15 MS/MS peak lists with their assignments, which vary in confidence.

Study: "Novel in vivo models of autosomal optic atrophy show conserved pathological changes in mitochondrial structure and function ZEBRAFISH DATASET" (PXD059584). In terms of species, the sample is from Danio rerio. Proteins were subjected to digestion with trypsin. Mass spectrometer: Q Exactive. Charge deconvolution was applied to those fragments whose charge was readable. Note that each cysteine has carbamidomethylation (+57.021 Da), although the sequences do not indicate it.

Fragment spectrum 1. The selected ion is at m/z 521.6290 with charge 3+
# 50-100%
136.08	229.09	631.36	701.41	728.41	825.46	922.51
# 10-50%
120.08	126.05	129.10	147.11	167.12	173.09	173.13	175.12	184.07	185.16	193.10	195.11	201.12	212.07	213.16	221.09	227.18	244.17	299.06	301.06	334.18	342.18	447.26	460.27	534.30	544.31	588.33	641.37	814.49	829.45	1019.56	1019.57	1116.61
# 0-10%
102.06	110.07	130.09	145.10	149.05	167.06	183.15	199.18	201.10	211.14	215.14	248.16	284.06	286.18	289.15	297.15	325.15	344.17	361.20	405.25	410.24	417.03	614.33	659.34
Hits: {"GYILPPPPPPPVYR": 0.99}
Error: -0.3 ppm
Matched intensity: 57%
Organism: Danio rerio
Neutral mass: 1561.865 Da
Assigned peaks: 136.08 immonium Y, 167.12 int(PP-CO), 175.12 y1, 183.15 int(LP-CO), 193.10 a2, 195.11 int(PP), 199.18 int(IL-CO), 211.14 int(LP), 221.09 b2, 227.18 int(IL), 334.18 b3, 405.25 int(LPPP), 447.26 b4, 534.30 y4, 544.31 b5, 614.33 y5-NH3, 631.36 y5, 641.37 b6, 728.41 y6, 825.46 y7, 922.51 y8, 1019.57 y9, 1116.61 y10

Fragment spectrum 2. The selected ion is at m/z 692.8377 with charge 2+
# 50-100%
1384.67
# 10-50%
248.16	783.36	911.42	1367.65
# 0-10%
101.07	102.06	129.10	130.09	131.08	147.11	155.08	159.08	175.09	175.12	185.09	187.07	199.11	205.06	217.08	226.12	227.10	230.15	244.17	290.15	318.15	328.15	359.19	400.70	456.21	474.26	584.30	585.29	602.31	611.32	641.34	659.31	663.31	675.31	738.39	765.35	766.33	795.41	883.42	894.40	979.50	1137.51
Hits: {"RPLEDGDQPETK": 0.90}
Error: -1.6 ppm
Matched intensity: 80%
Organism: Danio rerio
Neutral mass: 1383.661 Da
Assigned peaks: 101.07 immonium Q, 102.06 immonium E, 129.10 y1-H2O, 130.09 y1-NH3, 147.11 y1, 230.15 y2-H2O, 248.16 y2, 328.15 int(PET), 359.19 y3-H2O, 456.21 b8++, 474.26 y4, 584.30 y5-H2O, 585.29 y5-NH3, 602.31 y5, 611.32 b5, 765.35 b7-H2O, 766.33 b7-NH3, 783.36 b7, 883.42 a8, 894.40 b8-NH3, 911.42 b8, 1137.51 b10, 1384.67 prec

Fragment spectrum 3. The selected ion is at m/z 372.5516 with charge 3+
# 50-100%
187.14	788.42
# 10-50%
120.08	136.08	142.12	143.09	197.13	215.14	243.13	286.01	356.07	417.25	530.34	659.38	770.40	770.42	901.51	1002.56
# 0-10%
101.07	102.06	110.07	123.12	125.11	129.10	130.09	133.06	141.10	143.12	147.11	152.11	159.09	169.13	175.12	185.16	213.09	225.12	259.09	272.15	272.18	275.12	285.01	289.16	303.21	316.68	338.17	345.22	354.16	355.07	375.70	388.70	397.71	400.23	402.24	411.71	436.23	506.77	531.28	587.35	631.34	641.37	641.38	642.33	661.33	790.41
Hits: {"LTLEELNRK": 0.99}
Error: -1.5 ppm
Matched intensity: 61%
Organism: Danio rerio
Neutral mass: 1114.633 Da
Assigned peaks: 102.06 immonium E, 129.10 y1-H2O, 130.09 y1-NH3, 147.11 y1, 187.14 a2, 197.13 b2-H2O, 215.14 b2, 225.12 int(LE-H2O), 243.13 int(LE), 259.09 int(EE), 303.21 y2, 400.23 y3-NH3, 417.25 y3, 530.34 y4, 641.37 y5-H2O, 659.38 y5, 770.42 y6-H2O, 788.42 y6, 901.51 y7, 1002.56 y8

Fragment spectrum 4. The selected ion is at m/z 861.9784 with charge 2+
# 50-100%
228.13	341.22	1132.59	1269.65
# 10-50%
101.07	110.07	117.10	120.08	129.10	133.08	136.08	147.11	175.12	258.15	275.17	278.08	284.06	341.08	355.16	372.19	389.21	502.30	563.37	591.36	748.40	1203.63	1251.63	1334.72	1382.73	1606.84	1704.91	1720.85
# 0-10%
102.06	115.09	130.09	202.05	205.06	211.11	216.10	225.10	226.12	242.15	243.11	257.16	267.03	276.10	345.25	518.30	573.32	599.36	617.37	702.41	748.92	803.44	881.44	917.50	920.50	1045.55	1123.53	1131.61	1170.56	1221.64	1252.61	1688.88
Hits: {"VQLLHSQNTSLLNQK": 0.50, "VQLLHSQNTSLINQK": 0.50}
The sequence fits with Ile and with Leu.
Neutral mass: 1721.942 Da
Assigned peaks, taking the likeliest candidate: 101.07 immonium Q, 110.07 immonium H, 129.10 y1-H2O, 130.09 y1-NH3, 147.11 y1, 211.11 b2-NH3, 216.10 int(SQ), 225.10 int(HS), 228.13 b2, 242.15 int(QL), 243.11 int(QN), 257.16 y2-H2O, 258.15 y2-NH3, 275.17 y2, 341.22 b3, 372.19 y3-NH3, 389.21 y3, 502.30 y4, 563.37 a5, 591.36 b5, 702.41 y6, 748.40 y13++, 803.44 y14-H2O++, 917.50 y8, 920.50 b8, 1045.55 y9, 1132.59 y10, 1203.63 b11-H2O, 1221.64 b11, 1251.63 y11-H2O, 1252.61 y11-NH3, 1269.65 y11, 1334.72 b12, 1382.73 y12, 1606.84 y14-NH3

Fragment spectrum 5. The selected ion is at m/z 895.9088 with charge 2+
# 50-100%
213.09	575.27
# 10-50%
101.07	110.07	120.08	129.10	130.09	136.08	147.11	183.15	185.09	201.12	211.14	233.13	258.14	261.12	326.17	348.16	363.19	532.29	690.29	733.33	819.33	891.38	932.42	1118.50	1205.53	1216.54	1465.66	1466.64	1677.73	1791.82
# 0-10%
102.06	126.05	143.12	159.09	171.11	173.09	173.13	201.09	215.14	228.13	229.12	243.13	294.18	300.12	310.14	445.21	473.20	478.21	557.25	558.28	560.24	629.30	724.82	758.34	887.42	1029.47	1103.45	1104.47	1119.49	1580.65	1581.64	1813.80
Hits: {"IPDPYSWLEDPDSEK": 0.99}
Error: -0.9 ppm
Matched intensity: 70%
Organism: Danio rerio
Neutral mass: 1789.803 Da
Assigned peaks: 102.06 immonium E, 129.10 y1-H2O, 130.09 y1-NH3, 136.08 immonium Y, 147.11 y1, 159.09 immonium W, 183.15 a2, 185.09 int(PD-CO), 211.14 b2, 213.09 int(PD), 215.14 int(LE-CO), 233.13 int(PY-CO), 243.13 int(LE), 258.14 y2-H2O, 261.12 int(PY), 300.12 int(PDS), 310.14 int(PDP), 326.17 b3, 348.16 int(PYS), 363.19 y3, 473.20 int(PDPY), 478.21 y4, 557.25 y5-H2O, 560.24 int(PDPYS), 575.27 y5, 690.29 y6, 724.82 y12-NH3++, 733.33 y12++, 819.33 y7, 932.42 y8, 1118.50 y9, 1205.53 y10, 1216.54 b10, 1465.66 y12, 1677.73 y14

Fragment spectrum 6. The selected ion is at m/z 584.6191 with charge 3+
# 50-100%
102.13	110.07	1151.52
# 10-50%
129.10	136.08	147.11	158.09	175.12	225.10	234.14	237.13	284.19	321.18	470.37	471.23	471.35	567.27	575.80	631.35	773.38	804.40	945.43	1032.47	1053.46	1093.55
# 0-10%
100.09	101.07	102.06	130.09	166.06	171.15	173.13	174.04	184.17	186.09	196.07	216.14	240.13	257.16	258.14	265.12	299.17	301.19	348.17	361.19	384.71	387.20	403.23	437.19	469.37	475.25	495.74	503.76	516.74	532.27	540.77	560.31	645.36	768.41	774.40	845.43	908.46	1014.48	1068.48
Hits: {"QKYEETQAELEGAQK": 0.90}
Error: -1.1 ppm
Matched intensity: 14%
Organism: Danio rerio
Neutral mass: 1750.835 Da
Assigned peaks: 101.07 a1, 102.06 immonium E, 129.10 y1-H2O, 130.09 y1-NH3, 136.08 immonium Y, 147.11 y1, 240.13 b2-NH3, 257.16 b2, 258.14 y2-NH3, 403.23 y4, 532.27 y5, 645.36 y6, 774.40 y7, 845.43 y8

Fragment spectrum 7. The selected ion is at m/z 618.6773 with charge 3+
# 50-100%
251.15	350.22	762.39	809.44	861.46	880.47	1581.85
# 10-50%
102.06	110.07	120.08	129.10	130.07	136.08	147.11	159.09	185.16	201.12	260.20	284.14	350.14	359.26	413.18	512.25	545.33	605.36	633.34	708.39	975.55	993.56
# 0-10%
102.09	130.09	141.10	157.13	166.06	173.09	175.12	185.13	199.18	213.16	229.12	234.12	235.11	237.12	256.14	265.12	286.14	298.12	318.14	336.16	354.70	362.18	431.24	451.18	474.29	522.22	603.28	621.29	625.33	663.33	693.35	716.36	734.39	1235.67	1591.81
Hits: {"IHVPWEVLATYADVLK": 0.99}
Error: +0.7 ppm
Matched intensity: 78%
Organism: Danio rerio
Neutral mass: 1853.010 Da
Assigned peaks: 102.06 immonium E, 110.07 immonium H, 129.10 y1-H2O, 130.09 y1-NH3, 136.08 immonium Y, 147.11 y1, 157.13 int(LA-CO), 159.09 immonium W, 173.09 int(AT), 185.13 int(LA), 185.16 int(VL-CO), 201.12 int(EV-CO), 213.16 int(VL), 229.12 int(EV), 235.11 int(YA), 237.12 int(TY-CO), 251.15 b2, 256.14 int(PW-CO), 260.20 y2, 265.12 int(TY), 284.14 int(PW), 286.14 int(ADV), 318.14 int(ATY-H2O), 336.16 int(ATY), 350.14 int(YAD), 350.22 b3, 354.70 y6++, 359.26 y3, 413.18 int(PWE), 431.24 b7++, 451.18 int(TYAD), 474.29 y4, 512.25 int(VPWE), 545.33 y5, 605.36 a5, 625.33 int(PWEVL), 633.34 b5, 708.39 y6, 762.39 b6, 809.44 y7, 861.46 b7, 880.47 y8, 975.55 y9-H2O, 993.56 y9

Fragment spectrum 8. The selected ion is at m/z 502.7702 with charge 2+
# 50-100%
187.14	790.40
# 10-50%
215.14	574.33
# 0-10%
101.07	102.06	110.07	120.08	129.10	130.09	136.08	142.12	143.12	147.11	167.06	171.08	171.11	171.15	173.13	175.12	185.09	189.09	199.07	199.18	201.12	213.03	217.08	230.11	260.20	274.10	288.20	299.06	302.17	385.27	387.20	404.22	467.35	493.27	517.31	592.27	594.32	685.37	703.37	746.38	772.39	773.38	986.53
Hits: {"TISEGITQR": 0.99}
Error: -4.0 ppm
Matched intensity: 83%
Organism: Danio rerio
Neutral mass: 1003.526 Da
Assigned peaks: 101.07 immonium Q, 102.06 immonium E, 143.12 int(GI-CO), 171.11 int(GI), 173.13 int(IS-CO), 175.12 y1, 187.14 a2, 189.09 int(SE-CO), 199.07 int(SE-H2O), 201.12 int(IS), 215.14 b2, 217.08 int(SE), 230.11 int(TQ), 274.10 int(SEG), 302.17 b3, 387.20 y3-NH3, 404.22 y3, 517.31 y4, 574.33 y5, 703.37 y6, 772.39 y7-H2O, 773.38 y7-NH3, 790.40 y7

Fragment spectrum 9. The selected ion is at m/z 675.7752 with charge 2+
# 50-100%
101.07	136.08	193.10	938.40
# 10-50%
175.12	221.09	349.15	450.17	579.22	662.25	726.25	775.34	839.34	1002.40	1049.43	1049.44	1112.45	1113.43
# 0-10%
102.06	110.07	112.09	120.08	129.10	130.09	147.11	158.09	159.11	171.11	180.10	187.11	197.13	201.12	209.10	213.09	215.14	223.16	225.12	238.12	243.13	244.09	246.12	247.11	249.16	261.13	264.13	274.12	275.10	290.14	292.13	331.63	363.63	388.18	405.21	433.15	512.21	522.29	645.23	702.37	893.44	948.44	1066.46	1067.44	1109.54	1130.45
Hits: {"GYQYIM(ox)ECDR": 0.99}
Error: -1.6 ppm
Matched intensity: 83%
Organism: Danio rerio
Neutral mass: 1349.536 Da
Assigned peaks: 101.07 immonium Q, 102.06 immonium E, 112.09 immonium R-NH3, 136.08 immonium Y, 158.09 y1-NH3, 175.12 y1, 193.10 a2, 221.09 b2, 261.13 int(IM(ox)), 264.13 int(YQ-CO), 290.14 y2, 292.13 int(YQ), 331.63 y5-CH4SO++, 349.15 b3, 363.63 y5++, 405.21 int(QYI), 433.15 y3-NH3, 450.17 y3, 512.21 b4, 579.22 y4, 662.25 y5-CH4SO, 726.25 y5, 775.34 y6-CH4SO, 839.34 y6, 938.40 y7-CH4SO, 1002.40 y7, 1066.46 y8-CH4SO, 1112.45 y8-H2O, 1113.43 y8-NH3, 1130.45 y8

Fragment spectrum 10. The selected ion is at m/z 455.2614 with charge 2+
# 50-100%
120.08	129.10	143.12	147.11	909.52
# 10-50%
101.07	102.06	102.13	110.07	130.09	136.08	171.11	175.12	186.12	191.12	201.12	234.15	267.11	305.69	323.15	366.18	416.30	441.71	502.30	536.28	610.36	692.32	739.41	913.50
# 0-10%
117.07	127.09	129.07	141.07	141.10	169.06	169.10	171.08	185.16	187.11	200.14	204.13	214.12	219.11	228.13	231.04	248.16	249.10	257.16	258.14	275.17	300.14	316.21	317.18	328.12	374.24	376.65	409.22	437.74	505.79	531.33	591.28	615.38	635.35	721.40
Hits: {"GLEHVVQK": 0.99}
Error: +0.3 ppm
Matched intensity: 54%
Organism: Danio rerio
Neutral mass: 908.508 Da
Assigned peaks: 101.07 immonium Q, 102.06 immonium E, 110.07 immonium H, 129.10 y1-H2O, 130.09 y1-NH3, 143.12 a2, 147.11 y1, 171.11 b2, 219.11 b4++, 257.16 y2-H2O, 258.14 y2-NH3, 275.17 y2, 305.69 y5++, 366.18 int(EHV), 374.24 y3, 536.28 b5, 610.36 y5, 635.35 b6, 721.40 y6-H2O, 739.41 y6, 909.52 prec

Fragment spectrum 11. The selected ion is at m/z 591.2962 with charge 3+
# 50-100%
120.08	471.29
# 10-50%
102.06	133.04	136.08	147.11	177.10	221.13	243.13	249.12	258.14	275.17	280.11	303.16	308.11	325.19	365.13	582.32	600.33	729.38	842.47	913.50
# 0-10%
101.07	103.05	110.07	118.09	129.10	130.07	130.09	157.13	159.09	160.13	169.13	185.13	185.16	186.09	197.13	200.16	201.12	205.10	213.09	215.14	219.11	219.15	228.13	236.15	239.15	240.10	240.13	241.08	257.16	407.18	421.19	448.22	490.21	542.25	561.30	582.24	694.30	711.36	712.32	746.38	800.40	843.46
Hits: {"GFCFVTFALEEPVQK": 0.99}
Error: +0.9 ppm
Matched intensity: 75%
Organism: Danio rerio
Neutral mass: 1770.867 Da
Assigned peaks: 101.07 immonium Q, 102.06 immonium E, 120.08 immonium F, 129.10 y1-H2O, 130.09 y1-NH3, 133.04 immonium C(cam), 147.11 y1, 157.13 int(AL-CO), 169.13 int(PV-CO), 177.10 a2, 185.13 int(AL), 197.13 int(PV), 201.12 int(VT), 205.10 b2, 215.14 int(LE-CO), 219.11 int(FA), 221.13 int(TF-CO), 228.13 int(VQ), 236.15 y4++, 243.13 int(LE), 249.12 int(TF), 257.16 y2-H2O, 258.14 y2-NH3, 275.17 y2, 280.11 int(FC-CO), 308.11 int(FC), 325.19 int(PVQ), 365.13 b3, 407.18 int(CFV), 471.29 y4, 582.32 y5-H2O, 600.33 y5, 694.30 b6-H2O, 711.36 y6-H2O, 729.38 y6, 913.50 y8

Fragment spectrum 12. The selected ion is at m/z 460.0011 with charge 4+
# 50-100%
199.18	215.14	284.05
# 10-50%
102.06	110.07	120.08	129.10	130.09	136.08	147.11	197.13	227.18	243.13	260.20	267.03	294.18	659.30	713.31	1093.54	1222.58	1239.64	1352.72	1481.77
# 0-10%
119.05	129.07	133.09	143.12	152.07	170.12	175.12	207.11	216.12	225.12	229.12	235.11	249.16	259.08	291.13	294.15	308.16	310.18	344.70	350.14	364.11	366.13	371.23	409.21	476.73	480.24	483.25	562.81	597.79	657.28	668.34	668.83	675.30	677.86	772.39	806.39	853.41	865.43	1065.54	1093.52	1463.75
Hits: {"LEIELDNVRGTAHELK": 0.90}
Error: +0.6 ppm
Matched intensity: 39%
Neutral mass: 1835.975 Da
Assigned peaks: 102.06 immonium E, 110.07 immonium H, 129.10 y1-H2O, 130.09 y1-NH3, 147.11 y1, 215.14 a2, 225.12 b2-H2O, 243.13 b2, 260.20 y2, 371.23 y3-H2O, 562.81 y10++, 1239.64 y11, 1352.72 y12, 1463.75 y13-H2O, 1481.77 y13

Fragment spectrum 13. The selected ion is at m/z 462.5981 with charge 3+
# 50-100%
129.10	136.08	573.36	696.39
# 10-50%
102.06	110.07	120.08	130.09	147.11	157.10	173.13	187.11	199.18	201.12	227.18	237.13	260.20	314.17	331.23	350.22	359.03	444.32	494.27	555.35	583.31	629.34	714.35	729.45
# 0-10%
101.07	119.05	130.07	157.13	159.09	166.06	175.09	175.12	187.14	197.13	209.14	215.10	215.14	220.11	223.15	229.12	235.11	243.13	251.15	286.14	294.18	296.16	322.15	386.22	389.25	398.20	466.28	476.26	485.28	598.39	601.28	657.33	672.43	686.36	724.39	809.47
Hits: {"VHLSGYGVELAIK": 0.99}
Error: +0.7 ppm
Matched intensity: 70%
Organism: Danio rerio
Neutral mass: 1384.772 Da
Assigned peaks: 102.06 immonium E, 110.07 immonium H, 129.10 y1-H2O, 130.09 y1-NH3, 136.08 immonium Y, 147.11 y1, 157.10 int(GV), 173.13 int(LS-CO), 201.12 int(LS), 209.14 a2, 215.14 int(EL-CO), 223.15 int(HL-CO), 229.12 int(VE), 237.13 b2, 243.13 int(EL), 251.15 int(HL), 260.20 y2, 286.14 int(GVE), 296.16 int(ELA-H2O), 314.17 int(ELA), 331.23 y3, 350.22 b3, 444.32 y4, 476.26 b5-H2O, 494.27 b5, 555.35 y5-H2O, 573.36 y5, 629.34 a6, 657.33 b6, 672.43 y6, 686.36 a7, 714.35 b7, 729.45 y7

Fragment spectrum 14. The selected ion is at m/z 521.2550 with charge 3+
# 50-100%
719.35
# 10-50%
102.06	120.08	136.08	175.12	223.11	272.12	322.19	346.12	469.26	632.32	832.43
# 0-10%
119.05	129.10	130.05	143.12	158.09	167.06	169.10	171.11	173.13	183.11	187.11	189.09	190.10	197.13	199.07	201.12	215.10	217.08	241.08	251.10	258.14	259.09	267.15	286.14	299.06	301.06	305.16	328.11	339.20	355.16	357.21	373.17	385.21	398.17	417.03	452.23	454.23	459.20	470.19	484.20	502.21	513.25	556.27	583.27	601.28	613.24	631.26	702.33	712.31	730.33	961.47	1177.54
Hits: {"VDGLSEEISYFFR": 0.99}
Error: -1.8 ppm
Matched intensity: 89%
Organism: Danio rerio
Neutral mass: 1560.743 Da
Assigned peaks: 102.06 immonium E, 120.08 immonium F, 136.08 immonium Y, 143.12 int(GL-CO), 158.09 y1-NH3, 171.11 int(GL), 173.13 int(LS-CO), 175.12 y1, 183.11 int(LS-H2O), 187.11 a2, 189.09 int(SE-CO), 199.07 int(SE-H2O), 201.12 int(LS), 215.10 b2, 217.08 int(SE), 223.11 int(SY-CO), 241.08 int(EE-H2O), 251.10 int(SY), 258.14 int(GLS), 259.09 int(EE), 272.12 b3, 286.14 int(DGL), 305.16 y2-NH3, 322.19 y2, 328.11 int(SEE-H2O), 346.12 int(SEE), 357.21 a4, 373.17 int(DGLS), 385.21 b4, 398.17 int(SYF), 452.23 y3-NH3, 454.23 b5-H2O, 459.20 int(LSEE), 469.26 y3, 583.27 b6-H2O, 601.28 b6, 632.32 y4, 702.33 y5-NH3, 712.31 b7-H2O, 719.35 y5, 730.33 b7, 832.43 y6, 961.47 y7, 1177.54 y9

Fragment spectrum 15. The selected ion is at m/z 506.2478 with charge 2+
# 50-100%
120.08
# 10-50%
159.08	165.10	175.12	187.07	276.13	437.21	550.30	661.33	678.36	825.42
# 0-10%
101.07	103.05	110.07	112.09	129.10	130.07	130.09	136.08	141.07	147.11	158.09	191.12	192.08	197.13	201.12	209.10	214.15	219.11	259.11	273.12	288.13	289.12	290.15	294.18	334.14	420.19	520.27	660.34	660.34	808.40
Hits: {"DAFQLFDR": 0.99}
Error: -1.1 ppm
Matched intensity: 86%
Organism: Danio rerio
Neutral mass: 1010.481 Da
Assigned peaks: 101.07 immonium Q, 112.09 immonium R-NH3, 120.08 immonium F, 158.09 y1-NH3, 159.08 a2, 175.12 y1, 187.07 b2, 191.12 int(AF-CO), 219.11 int(AF), 273.12 y2-NH3, 276.13 int(FQ), 290.15 y2, 334.14 b3, 420.19 y3-NH3, 437.21 y3, 550.30 y4, 660.34 y5-H2O, 661.33 y5-NH3, 678.36 y5, 808.40 y6-NH3, 825.42 y6